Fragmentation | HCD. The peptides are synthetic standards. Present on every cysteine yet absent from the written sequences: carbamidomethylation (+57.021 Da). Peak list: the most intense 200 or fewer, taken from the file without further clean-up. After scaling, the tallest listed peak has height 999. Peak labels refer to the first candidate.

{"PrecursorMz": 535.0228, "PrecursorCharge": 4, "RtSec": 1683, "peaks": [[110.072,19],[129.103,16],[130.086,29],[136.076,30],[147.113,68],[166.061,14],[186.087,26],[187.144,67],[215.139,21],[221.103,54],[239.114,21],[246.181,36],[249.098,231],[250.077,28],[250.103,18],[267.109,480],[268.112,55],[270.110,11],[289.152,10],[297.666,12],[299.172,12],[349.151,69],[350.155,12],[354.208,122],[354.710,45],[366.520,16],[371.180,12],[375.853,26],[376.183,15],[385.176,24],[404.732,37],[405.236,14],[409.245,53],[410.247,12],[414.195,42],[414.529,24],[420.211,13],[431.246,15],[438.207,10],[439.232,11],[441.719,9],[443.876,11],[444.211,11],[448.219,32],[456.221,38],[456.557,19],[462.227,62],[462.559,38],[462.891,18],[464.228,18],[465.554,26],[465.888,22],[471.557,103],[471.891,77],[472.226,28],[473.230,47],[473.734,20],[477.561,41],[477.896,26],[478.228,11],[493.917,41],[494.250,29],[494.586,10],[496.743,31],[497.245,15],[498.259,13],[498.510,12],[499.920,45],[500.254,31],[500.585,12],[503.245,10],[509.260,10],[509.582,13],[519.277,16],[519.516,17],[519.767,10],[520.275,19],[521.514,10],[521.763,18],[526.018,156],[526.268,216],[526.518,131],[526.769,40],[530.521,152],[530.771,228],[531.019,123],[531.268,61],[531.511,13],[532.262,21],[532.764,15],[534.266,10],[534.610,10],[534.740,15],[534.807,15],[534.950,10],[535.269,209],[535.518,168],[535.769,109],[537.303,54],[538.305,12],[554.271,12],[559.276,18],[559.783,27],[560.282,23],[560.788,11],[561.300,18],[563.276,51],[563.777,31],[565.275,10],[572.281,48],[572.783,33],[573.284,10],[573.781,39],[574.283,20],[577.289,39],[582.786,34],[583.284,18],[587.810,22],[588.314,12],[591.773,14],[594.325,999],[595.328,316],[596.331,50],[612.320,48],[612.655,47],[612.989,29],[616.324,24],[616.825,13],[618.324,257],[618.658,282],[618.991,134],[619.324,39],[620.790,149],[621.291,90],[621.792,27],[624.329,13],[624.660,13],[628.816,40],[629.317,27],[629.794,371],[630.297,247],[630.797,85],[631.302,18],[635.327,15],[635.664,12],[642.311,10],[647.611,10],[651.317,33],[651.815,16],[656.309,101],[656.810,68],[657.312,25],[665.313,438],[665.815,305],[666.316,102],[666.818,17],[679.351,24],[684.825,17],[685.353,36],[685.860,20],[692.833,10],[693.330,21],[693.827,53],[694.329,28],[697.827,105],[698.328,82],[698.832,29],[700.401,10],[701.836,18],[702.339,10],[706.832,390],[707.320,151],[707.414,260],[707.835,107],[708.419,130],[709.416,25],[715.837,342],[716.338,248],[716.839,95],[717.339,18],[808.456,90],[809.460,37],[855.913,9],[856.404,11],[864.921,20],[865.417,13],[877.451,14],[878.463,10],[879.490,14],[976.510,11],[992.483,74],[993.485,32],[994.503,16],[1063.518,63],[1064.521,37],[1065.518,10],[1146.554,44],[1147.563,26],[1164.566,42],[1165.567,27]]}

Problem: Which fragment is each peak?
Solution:
- 147.113: y(1) +K
- 246.181: y(2) +V
- 409.245: y(3) +Y
- 537.303: y(4) +Q
- 594.325: y(5) +G
- 297.666: y(5)²⁺
- 707.414: y(6) +I
- 354.208: y(6)²⁺
- 808.456: y(7) +T
- 404.732: y(7)²⁺
- 879.490: y(8) +A
- 624.329: y(18)³⁺
- 267.109: b(2) +EH
- 577.289: b(5) +PGR
- 473.230: b(9)²⁺
- 521.763: b(10)²⁺ +P
- 572.281: b(11)²⁺ +T
- 629.794: b(12)²⁺ +D
- 665.313: b(13)²⁺ +A
- 443.876: b(13)³⁺
- 715.837: b(14)²⁺ +T
- 477.561: b(14)³⁺
- 864.921: b(17)²⁺ +IGQ
- 129.103: y(1)-H2O
- 130.086: y(1)-NH3
- 520.275: y(4)-NH3
- 289.152: y(5)-NH3²⁺
- 431.246: y(8)-H2O²⁺
- 976.510: y(9)-H2O
- 587.810: y(11)-H2O²⁺
- 249.098: b(2)-H2O
- 559.276: b(5)-H2O
- 464.228: b(9)-H2O²⁺
- 563.276: b(11)-H2O²⁺
- 620.790: b(12)-H2O²⁺
- 656.309: b(13)-H2O²⁺
- 706.832: b(14)-H2O²⁺
- 707.320: b(14)-NH3²⁺
- 855.913: b(17)-H2O²⁺
- 856.404: b(17)-NH3²⁺
- 239.114: a(2)
- 530.521: precursor-H2O⁴⁺
- 530.771: precursor-NH3⁴⁺
- 186.087: int. GQ
- 187.144: int. TI-CO
- 215.139: int. TI
- 299.172: int. IGQ
- 349.151: int. GQY
- 448.219: int. GQYV
- 110.072: Imm-H
- 136.076: Imm-Y
- 250.103: b(2)-H2O isotope
- 268.112: b(2) isotope
- 350.155: int. GQY isotope
- 354.710: y(6)²⁺ isotope
- 405.236: y(7)²⁺ isotope
- 410.247: y(3) isotope
- 444.211: b(13)³⁺ isotope
- 473.734: b(9)²⁺ isotope
- 477.896: b(14)³⁺ isotope
- 478.228: b(14)³⁺ 2nd isotope
- 531.019: precursor-NH3⁴⁺ isotope
- 531.268: precursor-NH3⁴⁺ 2nd isotope
- 538.305: y(4) isotope
- 563.777: b(11)-H2O²⁺ isotope
- 572.783: b(11)²⁺ isotope
- 573.284: b(11)²⁺ 2nd isotope
- 588.314: y(11)-H2O²⁺ isotope
- 595.328: y(5) isotope
- 596.331: y(5) 2nd isotope
- 621.291: b(12)-H2O²⁺ isotope
- 621.792: b(12)-H2O²⁺ 2nd isotope
- 624.660: y(18)³⁺ isotope
- 630.297: b(12)²⁺ isotope
- 630.797: b(12)²⁺ 2nd isotope
- 631.302: b(12)²⁺ 3rd isotope
- 656.810: b(13)-H2O²⁺ isotope
- 657.312: b(13)-H2O²⁺ 2nd isotope
- 665.815: b(13)²⁺ isotope
- 666.316: b(13)²⁺ 2nd isotope
- 666.818: b(13)²⁺ 3rd isotope
- 708.419: y(6) isotope
- 709.416: y(6) 2nd isotope
- 716.338: b(14)²⁺ isotope
- 716.839: b(14)²⁺ 2nd isotope
- 717.339: b(14)²⁺ 3rd isotope
- 809.460: y(7) isotope
- 865.417: b(17)²⁺ isotope

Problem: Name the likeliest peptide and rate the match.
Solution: EHPGRPPSSPTDATIGQYVK - 0.99